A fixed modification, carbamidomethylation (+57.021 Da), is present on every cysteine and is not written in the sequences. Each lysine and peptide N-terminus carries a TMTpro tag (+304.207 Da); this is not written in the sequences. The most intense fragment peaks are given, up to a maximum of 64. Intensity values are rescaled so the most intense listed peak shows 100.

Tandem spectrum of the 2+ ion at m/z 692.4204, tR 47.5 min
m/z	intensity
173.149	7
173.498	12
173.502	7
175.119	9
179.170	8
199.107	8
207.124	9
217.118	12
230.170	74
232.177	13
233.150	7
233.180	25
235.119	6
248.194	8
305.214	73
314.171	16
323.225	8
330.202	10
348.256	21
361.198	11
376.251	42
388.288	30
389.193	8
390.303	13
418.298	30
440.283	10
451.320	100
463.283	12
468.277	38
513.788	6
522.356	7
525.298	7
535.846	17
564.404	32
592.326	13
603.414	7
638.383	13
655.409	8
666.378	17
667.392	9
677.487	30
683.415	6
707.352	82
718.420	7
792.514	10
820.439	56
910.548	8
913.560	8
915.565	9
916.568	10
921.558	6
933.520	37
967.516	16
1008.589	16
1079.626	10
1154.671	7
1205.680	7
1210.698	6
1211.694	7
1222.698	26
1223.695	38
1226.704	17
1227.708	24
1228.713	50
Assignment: ASEDLLK
Confidence: medium
Next best: ASEDIIK - very low; ASEDLIK - very low
The sequence fits with Ile and with Leu.
What each peak is (best match): y1 at 451.320; y2 at 564.404; y3 at 677.487; y4 at 792.514; y5 at 921.558; y6 at 1008.589; b1 at 376.251; b2 at 463.283; b3 at 592.326; b4 at 707.352; b5 at 820.439; b6 at 933.520; a1 at 348.256; p-H2O²⁺ at 683.415; tag ion at 305.214

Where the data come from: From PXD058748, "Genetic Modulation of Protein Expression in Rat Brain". Origin (species): Rattus norvegicus. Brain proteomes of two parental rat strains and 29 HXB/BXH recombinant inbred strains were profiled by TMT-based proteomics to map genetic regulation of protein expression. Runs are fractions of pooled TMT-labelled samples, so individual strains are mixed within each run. Recorded for this sample: material: whole brain. The proteins underwent trypsin digestion. MS2 spectra: HCD, acquired on Orbitrap Fusion.